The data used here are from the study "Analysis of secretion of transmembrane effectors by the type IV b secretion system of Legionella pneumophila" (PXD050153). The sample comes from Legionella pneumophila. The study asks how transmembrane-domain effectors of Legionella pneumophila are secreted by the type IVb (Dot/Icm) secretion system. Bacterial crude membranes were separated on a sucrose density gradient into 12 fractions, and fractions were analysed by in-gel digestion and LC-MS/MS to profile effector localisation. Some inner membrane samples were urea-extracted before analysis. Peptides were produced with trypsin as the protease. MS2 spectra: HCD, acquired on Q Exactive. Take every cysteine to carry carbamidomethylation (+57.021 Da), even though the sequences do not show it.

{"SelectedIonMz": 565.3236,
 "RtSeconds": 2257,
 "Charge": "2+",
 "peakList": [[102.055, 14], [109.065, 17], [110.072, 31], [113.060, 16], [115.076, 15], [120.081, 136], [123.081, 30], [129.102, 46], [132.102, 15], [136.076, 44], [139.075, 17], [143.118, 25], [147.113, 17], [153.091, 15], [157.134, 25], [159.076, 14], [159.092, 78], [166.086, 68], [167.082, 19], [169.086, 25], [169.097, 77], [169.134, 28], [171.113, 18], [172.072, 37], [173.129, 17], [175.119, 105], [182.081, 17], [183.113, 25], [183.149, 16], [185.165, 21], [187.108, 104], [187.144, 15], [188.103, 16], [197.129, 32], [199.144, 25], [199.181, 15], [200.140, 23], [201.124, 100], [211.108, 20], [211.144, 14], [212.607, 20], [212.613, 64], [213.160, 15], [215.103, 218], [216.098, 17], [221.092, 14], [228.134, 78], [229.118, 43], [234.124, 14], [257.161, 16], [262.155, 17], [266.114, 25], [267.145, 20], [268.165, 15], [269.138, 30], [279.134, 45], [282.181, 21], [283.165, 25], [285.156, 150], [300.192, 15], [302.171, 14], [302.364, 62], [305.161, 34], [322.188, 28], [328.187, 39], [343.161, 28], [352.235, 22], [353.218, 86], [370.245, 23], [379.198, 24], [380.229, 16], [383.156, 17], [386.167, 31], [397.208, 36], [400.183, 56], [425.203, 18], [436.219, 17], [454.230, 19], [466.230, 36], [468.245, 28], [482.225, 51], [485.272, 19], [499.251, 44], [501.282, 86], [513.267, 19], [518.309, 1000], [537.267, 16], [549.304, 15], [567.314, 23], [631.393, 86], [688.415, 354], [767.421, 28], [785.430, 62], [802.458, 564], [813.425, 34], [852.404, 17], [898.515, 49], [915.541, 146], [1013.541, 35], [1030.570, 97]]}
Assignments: 175.12 is y1 +R, 322.19 is y2 +F, 518.31 is y4 +PV, 631.39 is y5 +I, 688.42 is y6 +G, 802.46 is y7 +N, 915.54 is y8 +I, 1030.57 is y9 +D, 215.10 is b2 +VD, 328.19 is b3 +I, 499.25 is b5 +NG, 305.16 is y2-NH3, 501.28 is y4-NH3, 785.43 is y7-NH3, 898.52 is y8-NH3, 1013.54 is y9-NH3, 425.20 is b4-NH3, 482.23 is b5-NH3, 187.11 is a2, 300.19 is a3, 143.12 is int GI-CO, 169.13 is int PV-CO, 171.11 is int GI, 172.07 is int NG, 183.15 is int IP-CO, 197.13 is int PV, 200.14 is int IN-CO, 201.12 is int DI-CO, 211.14 is int IP, 228.13 is int IN, 229.12 is int DI, 268.17 is int GIP, 285.16 is int ING, 343.16 is int DIN, 400.18 is int DING, 120.08 is F immonium
Proposed peptides:
1) VDINGIPVFR (99%)
Mods: none | Calculated monoisotopic mass: 1128.6291 Da | Mass error: +3.1 ppm | Explained intensity: 70% | Cleavages seen: 8 of 9 | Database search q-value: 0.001 | Residues the ladder does not order: P7-V8